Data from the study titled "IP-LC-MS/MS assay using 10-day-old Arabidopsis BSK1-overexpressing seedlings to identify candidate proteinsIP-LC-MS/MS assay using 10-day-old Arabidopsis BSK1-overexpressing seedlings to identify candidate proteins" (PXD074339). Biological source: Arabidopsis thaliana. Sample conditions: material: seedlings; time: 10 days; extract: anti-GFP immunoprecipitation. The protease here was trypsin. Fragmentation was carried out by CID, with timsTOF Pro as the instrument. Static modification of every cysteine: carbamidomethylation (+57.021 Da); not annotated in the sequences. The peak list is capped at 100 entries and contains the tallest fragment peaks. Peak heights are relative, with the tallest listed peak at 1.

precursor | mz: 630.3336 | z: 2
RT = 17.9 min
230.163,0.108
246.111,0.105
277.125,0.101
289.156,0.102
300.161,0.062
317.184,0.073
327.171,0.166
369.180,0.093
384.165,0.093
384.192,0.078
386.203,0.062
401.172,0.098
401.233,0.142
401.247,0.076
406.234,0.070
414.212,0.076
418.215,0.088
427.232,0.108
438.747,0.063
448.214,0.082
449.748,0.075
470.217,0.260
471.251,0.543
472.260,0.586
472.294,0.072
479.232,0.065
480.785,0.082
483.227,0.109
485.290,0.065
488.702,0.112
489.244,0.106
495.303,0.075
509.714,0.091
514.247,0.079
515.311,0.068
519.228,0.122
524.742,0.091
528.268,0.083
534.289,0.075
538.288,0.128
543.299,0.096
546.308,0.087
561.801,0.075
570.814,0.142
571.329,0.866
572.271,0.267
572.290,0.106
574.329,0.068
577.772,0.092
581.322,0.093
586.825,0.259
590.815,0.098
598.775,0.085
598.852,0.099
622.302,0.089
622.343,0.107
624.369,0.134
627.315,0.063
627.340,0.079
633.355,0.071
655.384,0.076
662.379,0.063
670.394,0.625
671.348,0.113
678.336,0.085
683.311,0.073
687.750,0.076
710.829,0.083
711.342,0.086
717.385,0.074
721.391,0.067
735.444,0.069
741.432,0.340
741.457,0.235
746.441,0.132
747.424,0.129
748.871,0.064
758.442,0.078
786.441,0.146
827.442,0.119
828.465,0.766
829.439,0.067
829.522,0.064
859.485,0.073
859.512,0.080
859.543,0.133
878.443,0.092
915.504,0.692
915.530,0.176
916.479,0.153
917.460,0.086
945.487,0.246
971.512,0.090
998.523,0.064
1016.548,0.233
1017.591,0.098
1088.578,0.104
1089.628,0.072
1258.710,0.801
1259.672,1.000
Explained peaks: b4 = 401.172; y3 = 418.215; y8++ = 480.785; b5 = 514.247; b10-H2O++ = 534.289; y9++ = 538.288; y4 = 546.308; y10++ = 586.825; b6 = 627.340; y7 = 859.512; b9 = 971.512; prec = 1259.672
Peptide: SPDTILSKENR
Confidence: high
Modified residues: none
Formula: C52H90N16O20
Theoretical neutral mass: 1258.6517 Da
Intensity explained: 14%
Cleavages seen: 9 of 10
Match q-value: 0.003
Order taken from the database: N10-R11